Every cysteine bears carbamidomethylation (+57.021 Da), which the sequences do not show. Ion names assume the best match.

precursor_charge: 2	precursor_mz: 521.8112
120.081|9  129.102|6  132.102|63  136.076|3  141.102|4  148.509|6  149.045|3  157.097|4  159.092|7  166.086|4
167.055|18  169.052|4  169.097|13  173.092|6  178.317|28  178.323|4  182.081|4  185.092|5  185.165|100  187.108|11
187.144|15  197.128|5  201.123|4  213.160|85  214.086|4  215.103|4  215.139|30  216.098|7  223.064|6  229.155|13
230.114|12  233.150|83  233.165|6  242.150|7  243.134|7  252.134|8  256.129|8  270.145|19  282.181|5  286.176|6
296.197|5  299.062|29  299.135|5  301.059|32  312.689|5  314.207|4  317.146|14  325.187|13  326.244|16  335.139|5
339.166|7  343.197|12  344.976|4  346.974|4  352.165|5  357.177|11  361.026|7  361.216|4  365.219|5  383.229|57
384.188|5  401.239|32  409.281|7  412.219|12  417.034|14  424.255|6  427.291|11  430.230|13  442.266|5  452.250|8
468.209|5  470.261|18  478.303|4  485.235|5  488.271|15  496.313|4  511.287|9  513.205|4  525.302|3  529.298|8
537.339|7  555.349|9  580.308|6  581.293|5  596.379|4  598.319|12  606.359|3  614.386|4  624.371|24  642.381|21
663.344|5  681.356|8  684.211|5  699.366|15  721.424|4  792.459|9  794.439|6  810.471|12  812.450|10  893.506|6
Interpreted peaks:
m/z 132.102: y_1
m/z 141.102: PA-CO internal
m/z 157.097: SP-CO internal
m/z 169.097: PA internal
m/z 173.092: AT internal
m/z 185.092: SP internal
m/z 185.165: a_2
m/z 213.160: b_2
m/z 215.139: y_2-H2O
m/z 216.098: QS internal
m/z 230.114: TQ internal
m/z 233.150: y_2
m/z 252.134: PAT-H2O internal
m/z 256.129: SPA internal
m/z 270.145: PAT internal
m/z 286.176: y_3-H2O
m/z 296.197: VLT-H2O internal
m/z 299.135: TQS-H2O internal
m/z 314.207: VLT internal
m/z 317.146: TQS internal
m/z 325.187: LTQ-H2O internal
m/z 326.244: b_3
m/z 343.197: LTQ internal
m/z 357.177: SPAT internal
m/z 383.229: y_4-H2O
m/z 384.188: QSPA internal
m/z 401.239: y_4
m/z 409.281: b_4-H2O
m/z 427.291: b_4
m/z 430.230: LTQS internal
m/z 442.266: VLTQ internal
m/z 470.261: y_5-H2O
m/z 488.271: y_5
m/z 537.339: b_5-H2O
m/z 555.349: b_5
m/z 598.319: y_6-H2O
m/z 614.386: a_6
m/z 624.371: b_6-H2O
m/z 642.381: b_6
m/z 699.366: y_7-H2O
m/z 721.424: b_7-H2O
m/z 792.459: b_8-H2O
m/z 810.471: b_8
m/z 812.450: y_8-H2O
m/z 893.506: b_9-H2O
First choice: IVLTQSPATL
Posterior probability: 99%
Calculated mass: 1041.6070 Da
Explained intensity: 67%
Bond coverage: 7 of 9
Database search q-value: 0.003
Measured neutral mass: 1041.608 Da
Order taken from the database: I1-V2, P7-A8

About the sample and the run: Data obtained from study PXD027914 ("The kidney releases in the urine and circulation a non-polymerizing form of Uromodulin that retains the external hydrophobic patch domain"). The analysed material came from Homo sapiens. Proteolysis was carried out with chymotrypsin. Fragmentation was carried out by HCD.